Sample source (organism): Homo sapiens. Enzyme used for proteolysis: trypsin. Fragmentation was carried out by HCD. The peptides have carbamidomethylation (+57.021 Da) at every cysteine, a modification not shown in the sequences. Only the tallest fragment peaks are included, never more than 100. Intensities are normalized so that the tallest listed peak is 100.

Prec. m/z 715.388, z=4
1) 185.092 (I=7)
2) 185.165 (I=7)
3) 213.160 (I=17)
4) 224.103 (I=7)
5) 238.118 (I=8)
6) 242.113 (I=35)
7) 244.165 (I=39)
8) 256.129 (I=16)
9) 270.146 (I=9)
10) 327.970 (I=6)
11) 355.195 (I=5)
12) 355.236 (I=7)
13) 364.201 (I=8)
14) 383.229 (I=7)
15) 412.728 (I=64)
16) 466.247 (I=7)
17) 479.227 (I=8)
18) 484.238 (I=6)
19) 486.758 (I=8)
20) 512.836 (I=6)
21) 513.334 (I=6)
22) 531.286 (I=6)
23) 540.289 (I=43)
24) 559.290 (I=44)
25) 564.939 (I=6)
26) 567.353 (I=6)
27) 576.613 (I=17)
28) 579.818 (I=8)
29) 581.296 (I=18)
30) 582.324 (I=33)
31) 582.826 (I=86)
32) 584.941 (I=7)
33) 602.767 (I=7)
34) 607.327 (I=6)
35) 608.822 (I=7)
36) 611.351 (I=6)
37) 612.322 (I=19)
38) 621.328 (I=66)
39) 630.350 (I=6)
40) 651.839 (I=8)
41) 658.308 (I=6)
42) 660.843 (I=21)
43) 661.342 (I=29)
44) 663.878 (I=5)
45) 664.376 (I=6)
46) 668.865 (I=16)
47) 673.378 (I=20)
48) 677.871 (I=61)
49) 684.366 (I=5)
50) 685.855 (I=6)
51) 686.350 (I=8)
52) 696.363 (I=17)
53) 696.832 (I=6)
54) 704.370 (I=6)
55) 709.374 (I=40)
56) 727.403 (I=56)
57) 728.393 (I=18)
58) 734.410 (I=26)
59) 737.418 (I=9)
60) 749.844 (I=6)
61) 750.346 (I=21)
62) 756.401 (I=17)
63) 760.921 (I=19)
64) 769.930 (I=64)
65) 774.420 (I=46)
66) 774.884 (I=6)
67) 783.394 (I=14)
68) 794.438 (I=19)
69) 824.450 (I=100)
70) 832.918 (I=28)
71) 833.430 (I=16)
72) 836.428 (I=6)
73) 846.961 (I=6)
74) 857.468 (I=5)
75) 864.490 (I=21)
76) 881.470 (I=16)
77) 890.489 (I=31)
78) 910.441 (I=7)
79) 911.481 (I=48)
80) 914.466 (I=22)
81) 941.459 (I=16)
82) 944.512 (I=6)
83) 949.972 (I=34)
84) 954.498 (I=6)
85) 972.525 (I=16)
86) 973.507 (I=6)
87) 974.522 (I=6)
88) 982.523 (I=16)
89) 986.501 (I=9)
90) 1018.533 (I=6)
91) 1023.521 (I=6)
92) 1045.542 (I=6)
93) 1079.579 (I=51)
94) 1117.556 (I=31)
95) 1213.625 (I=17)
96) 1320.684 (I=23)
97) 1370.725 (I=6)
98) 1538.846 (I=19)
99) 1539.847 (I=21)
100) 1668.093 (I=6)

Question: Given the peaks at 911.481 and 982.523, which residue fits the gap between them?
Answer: It works out to 71.042, which fits alanine (A) (residue mass 71.037).

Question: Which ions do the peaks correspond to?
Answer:
- 244.165: y2 +PK
- 630.350: y6
- 727.403: y7 +P
- 364.201: y7^2
- 824.450: y8 +P
- 412.728: y8^2
- 911.481: y9 +S
- 982.523: y10 +A
- 1079.579: y11 +P
- 540.289: y11^2
- 612.322: y13^2 +GS
- 1320.684: y14 +P
- 660.843: y14^2
- 696.363: y15^2 +A
- 774.420: b7
- 972.525: b9 +PT
- 486.758: b9^2
- 621.328: b12^2 +PTA
- 677.871: b13^2 +I
- 734.410: b14^2 +L
- 1538.846: b15 +A
- 769.930: b15^2
- 846.961: b17^2 +PG
- 890.489: b18^2 +S
- 974.522: b20^2 +PA
- 355.195: y3-H2O
- 531.286: y11-H2O^2
- 651.839: y14-H2O^2
- 756.401: b7-H2O
- 954.498: b9-H2O
- 668.865: b13-H2O^2
- 760.921: b15-H2O^2
- 881.470: b18-H2O^2
- 944.512: a9
- 185.092: int. SP
- 224.103: int. PGS-H2O
- 238.118: int. SPA-H2O
- 242.113: int. PGS
- 256.129: int. SPA
- 270.146: int. PTA
- 383.229: int. PTAI
- 484.238: int. PGSLE
- 567.353: int. PTAILA
- 581.296: int. PPGSLE
- 661.342: y14^2 isotope
- 1539.847: b15 isotope

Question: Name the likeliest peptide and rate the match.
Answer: RKADTTTPTPTAILAPGSPASPPGSLEPK
Est. probability: 0.99

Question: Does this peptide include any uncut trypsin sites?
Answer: Count: 2. Location: after R1 and K2.

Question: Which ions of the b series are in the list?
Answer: b7, b9, b12, b13, b14, b15, b17, b18 and b20.

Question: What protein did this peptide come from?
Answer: Bromodomain-containing protein 2 (BRD2, P25440), residues 281 to 309.

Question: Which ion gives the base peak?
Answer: m/z 824.450 represents y8, namely the last 8 residues (PPGSLEPK), charge 1+.